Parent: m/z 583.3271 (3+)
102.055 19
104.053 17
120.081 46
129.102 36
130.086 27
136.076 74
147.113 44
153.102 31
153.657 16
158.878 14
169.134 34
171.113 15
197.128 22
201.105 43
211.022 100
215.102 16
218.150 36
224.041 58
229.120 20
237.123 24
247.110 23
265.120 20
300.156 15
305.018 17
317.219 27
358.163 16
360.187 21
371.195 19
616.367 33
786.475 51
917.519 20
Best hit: YTLIATAPMGIEAVVAK
Confidence: highly likely
PTMs: none
Chemical formula: C80H134N18O23S
Monoisotopic mass: 1746.9590 Da
Matched intensity: 52%
Bond coverage: 7 of 16
Protein match: Putative RNA methyltransferase YpsC (ypsC, P50840)
Location: 4-20
Taxon: Bacillus subtilis
Measured neutral mass: 1746.959 Da
Identified fragments:
imm E	102.06
imm M	104.05
y1-H2O	129.10
y1-NH3	130.09
imm Y	136.08
y1	147.11
int. GI	171.11
y2	218.15
a2	237.12
b2-H2O	247.11
b2	265.12
int. GIE	300.16
y3	317.22
int. GIEA	371.20
y6	616.37
y8	786.48
y9	917.52

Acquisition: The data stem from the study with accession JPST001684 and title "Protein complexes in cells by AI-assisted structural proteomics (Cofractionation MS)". Sample origin: Bacillus subtilis subsp. subtilis str. 168. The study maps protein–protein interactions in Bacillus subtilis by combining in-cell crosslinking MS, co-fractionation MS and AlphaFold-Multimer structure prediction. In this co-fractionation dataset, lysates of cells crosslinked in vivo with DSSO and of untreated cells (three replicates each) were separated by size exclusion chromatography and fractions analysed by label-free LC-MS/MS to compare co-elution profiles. Experimental condition: strain: 168. Digestion of the proteins employed trypsin. Source instrument: Q Exactive.